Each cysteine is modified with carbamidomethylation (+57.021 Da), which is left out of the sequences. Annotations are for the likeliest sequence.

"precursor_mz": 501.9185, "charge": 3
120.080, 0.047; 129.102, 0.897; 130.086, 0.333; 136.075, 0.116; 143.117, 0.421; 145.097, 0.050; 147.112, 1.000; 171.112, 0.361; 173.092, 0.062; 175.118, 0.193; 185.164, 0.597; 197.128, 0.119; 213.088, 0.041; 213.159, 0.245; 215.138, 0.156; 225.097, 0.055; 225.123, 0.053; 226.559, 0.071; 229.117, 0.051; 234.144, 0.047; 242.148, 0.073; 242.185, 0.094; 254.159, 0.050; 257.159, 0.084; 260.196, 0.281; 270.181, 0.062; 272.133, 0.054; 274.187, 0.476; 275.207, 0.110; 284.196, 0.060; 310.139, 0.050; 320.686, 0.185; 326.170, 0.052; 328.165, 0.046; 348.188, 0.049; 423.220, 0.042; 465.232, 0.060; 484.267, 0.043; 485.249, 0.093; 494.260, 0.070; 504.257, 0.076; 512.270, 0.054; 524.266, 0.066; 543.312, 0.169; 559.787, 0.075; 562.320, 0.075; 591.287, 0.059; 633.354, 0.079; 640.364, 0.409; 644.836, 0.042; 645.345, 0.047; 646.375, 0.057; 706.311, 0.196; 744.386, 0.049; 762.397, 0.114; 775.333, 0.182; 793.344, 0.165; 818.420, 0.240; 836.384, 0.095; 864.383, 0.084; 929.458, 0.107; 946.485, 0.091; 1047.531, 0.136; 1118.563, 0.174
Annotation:
- 129.102: y1-H2O
- 130.086: y1-NH3
- 136.075: Y immonium
- 147.112: y1
- 254.159: b2
- 310.139: internal-PPD
- 320.686: y6++
- 326.170: internal-PDL
- 423.220: internal-PPDL
- 494.260: internal-PPDLA
- 504.257: b4
- 543.312: y5
- 591.287: b5
- 640.364: y6
- 706.311: b6
- 775.333: b7-H2O
- 793.344: b7
- 836.384: a8
- 864.383: b8
Peptide: RPSYSDSAPPDLAK (fairly confident)
Modifications: none
Monoisotopic mass: 1502.7365 Da
Precursor error: -1.9 ppm
Share of listed intensity explained: 43%
Cleavages seen: 8 of 13
Source protein: D-aminoacyl-tRNA deacylase (dtd, H9UD46)
Location: 90-103
Measured neutral mass: 1502.734 Da
Order not fixed by the main ion series: R1-P2, S3-Y4, P10-A13

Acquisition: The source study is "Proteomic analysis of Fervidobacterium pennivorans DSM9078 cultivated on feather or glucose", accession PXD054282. Origin (species): Fervidobacterium pennivorans DSM 9078. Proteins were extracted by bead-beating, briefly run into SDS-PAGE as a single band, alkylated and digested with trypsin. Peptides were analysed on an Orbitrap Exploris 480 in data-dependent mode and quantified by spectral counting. Experimental condition: strain: DSM 9078; genome: CP003260. Proteolytic enzyme: trypsin. Run on Orbitrap Exploris 480.